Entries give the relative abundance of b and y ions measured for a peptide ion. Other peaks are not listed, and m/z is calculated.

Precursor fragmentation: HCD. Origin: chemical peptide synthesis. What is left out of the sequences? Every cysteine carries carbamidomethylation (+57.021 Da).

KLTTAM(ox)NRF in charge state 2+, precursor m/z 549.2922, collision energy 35
(166.086 100.0) y1
(242.186 30.3) b2
(322.187 5.1) y2
(343.234 7.2) b3
(436.230 8.4) y3
(466.753 6.4) b8^2
(485.245 4.1) y8^2
(583.266 11.0) y4
(654.303 18.3) y5
(755.350 29.3) y6
(856.398 89.2) y7
(969.482 30.1) y8

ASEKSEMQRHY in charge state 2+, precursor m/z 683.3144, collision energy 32
(319.140 11.8) y2
(475.241 8.7) y3
(524.248 6.1) b9^2
(539.759 29.4) y8^2
(592.777 23.3) b10^2
(603.300 7.8) y4
(604.280 9.2) y9^2
(632.289 9.3) b6
(647.796 20.0) y10^2
(734.340 21.9) y5
(863.383 27.6) y6
(950.415 100.0) y7
(1078.510 12.9) y8

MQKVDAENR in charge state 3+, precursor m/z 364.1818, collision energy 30
(175.119 48.8) y1
(260.106 3.6) b2
(289.162 61.7) y2
(352.172 4.3) y6^2
(416.220 12.1) y7^2
(418.204 30.7) y3
(489.242 100.0) y4
(604.269 97.2) y5
(703.337 75.7) y6

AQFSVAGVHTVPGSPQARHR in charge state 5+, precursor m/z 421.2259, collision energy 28
(175.119 25.6) y1
(200.103 43.9) b2
(255.481 7.9) y6^3
(270.162 1.2) y4^2
(312.178 4.1) y2
(334.191 4.4) y5^2
(335.849 22.0) y9^3
(347.171 10.7) b3
(382.717 43.5) y6^2
(426.233 11.6) y7^2
(434.203 16.9) b4
(448.241 33.2) y12^3
(449.233 4.5) b9^2
(454.744 36.8) y8^2
(481.264 4.1) y13^3
(500.271 16.0) y14^3
(503.270 100.0) y9^2
(523.950 38.5) y15^3
(533.272 3.8) b5
(552.805 23.0) y10^2
(556.973 5.1) y16^3
(585.984 5.3) y17^3
(603.329 56.8) y11^2
(671.858 13.3) y12^2

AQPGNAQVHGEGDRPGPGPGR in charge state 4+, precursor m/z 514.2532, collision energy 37
(175.119 18.5) y1
(200.103 47.9) b2
(397.225 20.6) y8^2
(430.210 19.8) y13^3
(454.738 7.3) y9^2
(468.220 14.2) b5
(483.249 23.4) y10^2
(529.598 9.1) y16^3
(547.771 10.5) y11^2
(567.612 7.7) y17^3
(576.281 73.4) y12^2
(586.619 22.9) y18^3
(618.970 40.4) y19^3
(637.342 26.7) y7
(644.811 100.0) y13^2
(694.345 51.9) y14^2
(758.374 22.8) y15^2
(793.443 7.8) y8
(793.893 13.7) y16^2
(850.914 13.0) y17^2
(879.425 33.9) y18^2

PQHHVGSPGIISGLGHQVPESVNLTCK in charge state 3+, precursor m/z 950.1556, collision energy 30
(147.113 2.1) y1
(226.119 2.4) b2
(307.143 14.9) y2
(363.178 13.6) b3
(408.191 10.3) y3
(500.236 11.7) b4
(505.762 1.3) b10^2
(521.275 4.6) y4
(599.305 12.5) b5
(635.318 9.4) y5
(656.326 1.9) b6
(706.354 2.5) y12^2
(719.383 2.5) b15^2
(734.387 2.2) y6
(743.358 5.6) b7
(787.913 5.9) b16^2
(821.419 4.7) y7
(851.942 22.2) b17^2
(863.433 2.6) y16^2
(901.476 18.9) b18^2
(950.461 100.0) y8
(1010.517 4.5) b10
(1047.514 51.1) y9
(1053.554 9.8) y20^2
(1107.574 1.9) b22^2
(1123.601 1.9) b11
(1125.581 12.0) y22^2
(1146.582 14.2) y10
(1164.596 1.8) b23^2
(1175.115 11.9) y23^2
(1243.645 13.1) y24^2
(1274.641 4.1) y11
(1411.700 1.7) y12
(1437.760 2.0) b15

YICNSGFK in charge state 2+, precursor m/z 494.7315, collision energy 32
(147.113 11.8) y1
(277.155 9.2) b2
(294.181 3.4) y2
(351.203 5.6) y3
(413.200 3.2) y7^2
(438.235 7.4) y4
(552.278 11.7) y5
(695.282 10.5) b6
(712.308 100.0) y6
(825.392 26.8) y7

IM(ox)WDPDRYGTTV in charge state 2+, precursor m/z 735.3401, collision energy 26
(219.134 16.8) y2
(261.127 58.0) b2
(320.182 3.1) y3
(447.206 5.8) b3
(562.233 15.8) b4
(626.277 6.6) b10^2
(676.801 4.2) b11^2
(678.798 9.3) y11^2
(696.367 4.8) y6
(811.394 2.9) y7
(908.447 89.8) y8
(930.414 3.9) b7
(1023.474 30.5) y9
(1093.477 8.6) b8
(1150.499 5.0) b9
(1209.553 100.0) y10
(1251.546 10.4) b10

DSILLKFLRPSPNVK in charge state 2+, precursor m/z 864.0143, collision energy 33
(147.113 29.8) y1
(203.066 10.8) b2
(246.181 9.5) y2
(316.150 100.0) b3
(429.234 58.1) b4
(457.277 12.5) y4
(542.318 9.9) b5
(593.359 25.0) y10^2
(641.362 21.2) y6
(649.901 23.0) y11^2
(706.443 24.4) y12^2
(741.427 20.3) b13^2
(762.985 10.2) y13^2
(790.962 9.8) b14^2
(797.463 15.6) y7
(806.501 11.8) y14^2
(817.482 12.0) b7
(910.547 22.4) y8
(1057.615 76.6) y9
(1086.667 21.6) b9
(1185.710 78.1) y10
(1298.794 39.7) y11
(1411.878 13.8) y12

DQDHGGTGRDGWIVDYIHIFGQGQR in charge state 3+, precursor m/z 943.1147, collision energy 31
(175.119 17.4) y1
(244.093 6.8) b2
(359.120 3.6) b3
(360.199 6.6) y3
(471.749 58.9) y8^2
(496.179 9.5) b4
(520.213 6.2) b10^2
(528.291 9.9) y9^2
(545.279 31.0) y5
(548.724 5.1) b11^2
(553.200 4.6) b5
(609.823 13.6) y10^2
(641.763 30.2) b12^2
(667.336 9.1) y11^2
(692.347 100.0) y6
(698.305 32.9) b13^2
(747.840 25.1) b14^2
(805.353 68.1) b15^2
(886.885 42.0) b16^2
(894.963 5.6) y15^2
(942.490 91.9) y8
(1011.956 29.3) b18^2
(1039.419 5.4) b10
(1055.574 16.9) y9
(1068.498 11.0) b19^2
(1138.072 6.0) y20^2
(1142.032 5.7) b20^2
(1166.583 16.7) y21^2
(1218.638 13.6) y10
(1235.112 10.5) y22^2
(1292.626 6.8) y23^2
(1333.665 13.6) y11
(1432.733 8.7) y12
(1609.699 7.3) b15
(1885.846 5.9) b17